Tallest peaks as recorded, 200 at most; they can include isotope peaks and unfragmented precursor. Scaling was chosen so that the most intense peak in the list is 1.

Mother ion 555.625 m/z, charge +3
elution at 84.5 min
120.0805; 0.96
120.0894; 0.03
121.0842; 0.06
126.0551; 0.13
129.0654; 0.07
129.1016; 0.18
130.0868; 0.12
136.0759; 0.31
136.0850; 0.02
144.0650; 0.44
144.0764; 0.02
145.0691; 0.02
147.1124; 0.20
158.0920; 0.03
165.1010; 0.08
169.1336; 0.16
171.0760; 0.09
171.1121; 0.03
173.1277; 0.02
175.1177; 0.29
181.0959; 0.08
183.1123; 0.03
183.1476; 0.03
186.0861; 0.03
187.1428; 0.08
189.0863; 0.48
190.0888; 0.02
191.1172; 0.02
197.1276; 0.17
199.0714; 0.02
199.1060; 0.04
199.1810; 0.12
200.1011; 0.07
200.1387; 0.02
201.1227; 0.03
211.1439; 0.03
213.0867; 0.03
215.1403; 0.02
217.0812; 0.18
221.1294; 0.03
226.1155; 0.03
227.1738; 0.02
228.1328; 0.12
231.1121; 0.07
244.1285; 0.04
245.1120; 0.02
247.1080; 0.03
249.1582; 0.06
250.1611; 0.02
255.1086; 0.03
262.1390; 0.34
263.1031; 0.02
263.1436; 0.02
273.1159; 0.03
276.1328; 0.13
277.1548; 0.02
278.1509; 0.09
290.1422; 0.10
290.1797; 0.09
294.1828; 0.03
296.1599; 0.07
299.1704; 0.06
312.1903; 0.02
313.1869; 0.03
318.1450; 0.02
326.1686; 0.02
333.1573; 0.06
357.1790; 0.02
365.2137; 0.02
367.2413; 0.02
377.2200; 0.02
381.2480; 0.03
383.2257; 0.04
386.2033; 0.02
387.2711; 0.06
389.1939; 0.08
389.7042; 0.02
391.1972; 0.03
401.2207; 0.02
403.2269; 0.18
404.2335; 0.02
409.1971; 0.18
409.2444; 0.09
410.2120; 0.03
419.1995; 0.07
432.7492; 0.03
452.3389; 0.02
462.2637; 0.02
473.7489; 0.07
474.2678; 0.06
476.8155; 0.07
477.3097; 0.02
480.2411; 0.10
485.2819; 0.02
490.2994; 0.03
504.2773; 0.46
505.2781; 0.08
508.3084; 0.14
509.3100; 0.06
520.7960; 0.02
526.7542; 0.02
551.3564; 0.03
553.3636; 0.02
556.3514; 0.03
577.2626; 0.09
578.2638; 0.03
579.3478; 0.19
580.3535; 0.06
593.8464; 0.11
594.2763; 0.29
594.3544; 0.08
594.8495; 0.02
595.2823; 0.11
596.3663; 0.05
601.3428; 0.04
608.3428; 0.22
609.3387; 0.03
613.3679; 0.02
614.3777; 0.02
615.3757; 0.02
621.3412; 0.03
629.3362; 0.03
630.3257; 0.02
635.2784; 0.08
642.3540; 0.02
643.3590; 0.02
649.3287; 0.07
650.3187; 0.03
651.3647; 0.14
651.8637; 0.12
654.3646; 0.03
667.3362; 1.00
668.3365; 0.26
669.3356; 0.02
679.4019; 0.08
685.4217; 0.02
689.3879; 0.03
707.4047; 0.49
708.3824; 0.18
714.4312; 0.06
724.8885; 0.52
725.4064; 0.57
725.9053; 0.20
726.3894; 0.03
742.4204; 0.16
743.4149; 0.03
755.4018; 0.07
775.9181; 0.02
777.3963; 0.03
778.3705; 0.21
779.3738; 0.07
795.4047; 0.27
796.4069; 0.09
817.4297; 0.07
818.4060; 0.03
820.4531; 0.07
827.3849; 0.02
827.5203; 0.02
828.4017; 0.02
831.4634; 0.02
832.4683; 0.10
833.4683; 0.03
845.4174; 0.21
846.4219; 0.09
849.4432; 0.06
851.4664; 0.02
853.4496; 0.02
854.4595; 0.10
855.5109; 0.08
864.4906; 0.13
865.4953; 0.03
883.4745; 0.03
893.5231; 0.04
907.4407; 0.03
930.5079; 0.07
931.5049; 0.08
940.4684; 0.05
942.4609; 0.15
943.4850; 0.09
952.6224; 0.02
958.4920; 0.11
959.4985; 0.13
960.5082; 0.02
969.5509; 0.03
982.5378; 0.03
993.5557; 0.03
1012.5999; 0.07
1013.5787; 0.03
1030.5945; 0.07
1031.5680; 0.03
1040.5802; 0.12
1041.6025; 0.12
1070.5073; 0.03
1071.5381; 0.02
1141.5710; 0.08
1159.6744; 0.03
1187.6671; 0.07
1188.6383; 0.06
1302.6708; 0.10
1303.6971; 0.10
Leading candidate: DTFDRPLIINAFDK
Probability: 99%
Residues whose order the peaks leave open: D1-T2, P6-L7, A11-F12
Peak identities: immonium F 120.0805, immonium F 13C 121.0842, y1-H2O 129.1016, y1-NH3 130.0868, y1 147.1124, a2 189.0863, a2 13C 190.0888, b2-H2O 199.0714, b2 217.0812, y2-H2O 244.1285, y2-NH3 245.1120, y2 262.1390, y2 13C 263.1436, internal INA 299.1704, b5²⁺ 318.1450, internal NAF 333.1573, internal RPL 367.2413, y3-H2O 391.1972, internal FDR 419.1995, y4 480.2411, internal PLIIN 551.3564, y5-NH3 577.2626, y5-NH3 13C 578.2638, y10²⁺ 593.8464, y5 594.2763, y5 13C 595.2823, b5 635.2784, y11-H2O²⁺ 642.3540, y11²⁺ 651.3647, y11²⁺ 13C 651.8637, y12²⁺ 724.8885, y7 820.4531, b7-NH3 828.4017, b7 845.4174, b7 13C 846.4219, a8 930.5079, a8 13C 931.5049, b8-H2O 940.4684, b8 958.4920, b8 13C 959.4985, b8 13C2 960.5082, y9-H2O 1012.5999, y9-NH3 1013.5787, y9 1030.5945

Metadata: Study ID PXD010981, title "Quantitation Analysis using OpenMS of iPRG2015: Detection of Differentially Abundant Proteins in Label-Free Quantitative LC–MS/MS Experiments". The sample was obtained from Saccharomyces cerevisiae. Yeast tryptic digest (200 ng) spiked with six protein digests; reduced, iodoacetamide-alkylated, trypsin digested; 110 min C18 nanoLC gradient on Easy-nLC 1000; Q Exactive DDA top-10 HCD, profile mode. Conditions of this sample: strain: S288c (ATCC 204508); material: tryptic digest of whole cells with spiked-in protein digests; spike-in mixture: sample 1. Digestion enzyme: trypsin. Measured on Q Exactive (HCD).